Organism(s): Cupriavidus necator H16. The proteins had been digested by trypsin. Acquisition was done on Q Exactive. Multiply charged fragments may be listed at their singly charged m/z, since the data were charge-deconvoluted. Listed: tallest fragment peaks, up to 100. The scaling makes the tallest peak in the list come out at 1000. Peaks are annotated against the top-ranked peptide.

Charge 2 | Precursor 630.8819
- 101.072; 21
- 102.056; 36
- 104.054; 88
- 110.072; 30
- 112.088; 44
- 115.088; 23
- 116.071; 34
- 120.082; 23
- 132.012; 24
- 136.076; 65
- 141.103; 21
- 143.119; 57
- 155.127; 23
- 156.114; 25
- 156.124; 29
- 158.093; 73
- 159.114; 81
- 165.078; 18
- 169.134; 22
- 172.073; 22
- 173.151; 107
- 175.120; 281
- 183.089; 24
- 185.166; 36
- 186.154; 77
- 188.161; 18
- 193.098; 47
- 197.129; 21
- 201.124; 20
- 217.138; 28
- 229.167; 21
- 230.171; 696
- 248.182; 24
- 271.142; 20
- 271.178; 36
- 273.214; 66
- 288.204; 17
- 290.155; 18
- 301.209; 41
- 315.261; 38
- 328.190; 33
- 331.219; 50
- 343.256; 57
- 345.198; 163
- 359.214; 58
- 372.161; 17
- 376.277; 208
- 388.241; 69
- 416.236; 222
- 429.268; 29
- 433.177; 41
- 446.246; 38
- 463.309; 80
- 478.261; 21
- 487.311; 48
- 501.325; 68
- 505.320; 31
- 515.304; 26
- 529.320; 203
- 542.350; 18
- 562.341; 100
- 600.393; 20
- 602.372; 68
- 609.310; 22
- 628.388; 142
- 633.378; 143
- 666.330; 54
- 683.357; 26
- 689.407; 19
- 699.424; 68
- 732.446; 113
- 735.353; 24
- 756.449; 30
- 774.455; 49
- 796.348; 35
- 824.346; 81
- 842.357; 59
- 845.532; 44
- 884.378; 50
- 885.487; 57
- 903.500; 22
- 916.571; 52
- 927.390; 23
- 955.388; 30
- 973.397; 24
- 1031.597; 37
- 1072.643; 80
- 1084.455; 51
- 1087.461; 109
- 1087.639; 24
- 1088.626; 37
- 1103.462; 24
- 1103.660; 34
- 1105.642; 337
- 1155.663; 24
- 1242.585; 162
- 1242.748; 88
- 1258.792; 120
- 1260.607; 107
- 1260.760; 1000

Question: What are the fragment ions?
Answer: y1 = 376.277, y2 = 505.320, y3 = 562.341, y4 = 633.378, y5 = 732.446, y6 = 845.532, y7 = 916.571, b1 = 345.198, b2 = 416.236, b3 = 529.320, b4 = 628.388, b5 = 699.424, b6 = 756.449, b7 = 885.487, y2-H2O = 487.311, a2 = 388.241, a3 = 501.325, a4 = 600.393, precursor = 1260.760, imm. E = 102.056, cleaved tag = 230.171

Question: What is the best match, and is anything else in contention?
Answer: [TMT6plex]-DAIVAGEK[TMT6plex], 0.99

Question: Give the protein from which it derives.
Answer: Serine--tRNA ligase (serS, Q0KDK9), residues 250 to 257.

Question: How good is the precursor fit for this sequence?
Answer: Since the calculated m/z is 630.8818, the error works out to +0.1 ppm.

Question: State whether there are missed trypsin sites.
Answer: The peptide contains none.

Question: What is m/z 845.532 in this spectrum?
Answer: m/z 845.532 is assigned as y6, that is, the last 6 residues (IVAGEK), charge 1+.